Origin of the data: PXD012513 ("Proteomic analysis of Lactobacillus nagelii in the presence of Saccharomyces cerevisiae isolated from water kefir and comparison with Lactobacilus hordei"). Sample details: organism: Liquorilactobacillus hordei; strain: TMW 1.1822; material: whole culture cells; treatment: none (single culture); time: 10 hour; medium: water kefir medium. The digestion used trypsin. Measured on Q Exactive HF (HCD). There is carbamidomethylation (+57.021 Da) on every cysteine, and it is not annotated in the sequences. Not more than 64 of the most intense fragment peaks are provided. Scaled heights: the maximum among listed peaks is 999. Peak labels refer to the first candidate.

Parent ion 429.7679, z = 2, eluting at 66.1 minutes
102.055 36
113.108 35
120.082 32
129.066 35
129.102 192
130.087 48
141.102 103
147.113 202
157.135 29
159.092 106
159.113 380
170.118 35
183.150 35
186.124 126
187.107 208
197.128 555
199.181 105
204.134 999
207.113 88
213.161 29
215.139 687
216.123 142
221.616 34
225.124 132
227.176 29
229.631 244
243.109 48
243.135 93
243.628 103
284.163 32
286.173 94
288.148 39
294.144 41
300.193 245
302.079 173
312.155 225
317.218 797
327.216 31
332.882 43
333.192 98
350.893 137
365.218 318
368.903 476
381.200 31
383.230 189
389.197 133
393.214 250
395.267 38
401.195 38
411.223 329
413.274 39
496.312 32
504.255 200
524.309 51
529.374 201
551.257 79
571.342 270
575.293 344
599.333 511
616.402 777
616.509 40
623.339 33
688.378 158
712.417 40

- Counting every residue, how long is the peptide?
  A total of 8 residues.

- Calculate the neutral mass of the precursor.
  The neutral mass is 857.521 Da, from (m/z − 1.00728) × 2.

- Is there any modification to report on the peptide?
  Modifications to report: none.

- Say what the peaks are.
  y_1 +K = 147.113, y_2 +G = 204.134, y_3 +I = 317.218, y_5 +VI = 529.374, y_6 +S = 616.402, b_2 +EL = 243.135, y_1-18 = 129.102, y_1-17 = 130.087, y_2-18 = 186.124, y_2-17 = 187.107, y_3-17 = 300.193, y_4-17 = 413.274, b_2-18 = 225.124, b_3-18 = 312.155, b_4-18 = 411.223, b_5-18 = 524.309, a_1 = 102.055, a_2 = 215.139, int. II-28 = 199.181, int. VI = 213.161, int. II = 227.176

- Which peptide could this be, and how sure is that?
  ELSVIIGK
Conf.: confident
Not ruled out: -
Probably co-isolated: MRTPIIAGNWK/3 at m/z 429.57, with b_2 = 288.148, y_2 = 333.192, b_3 = 389.197, y_4 = 504.255, y_5 = 575.293, b_5 = 599.333, y_6 = 688.378, b_6 = 712.417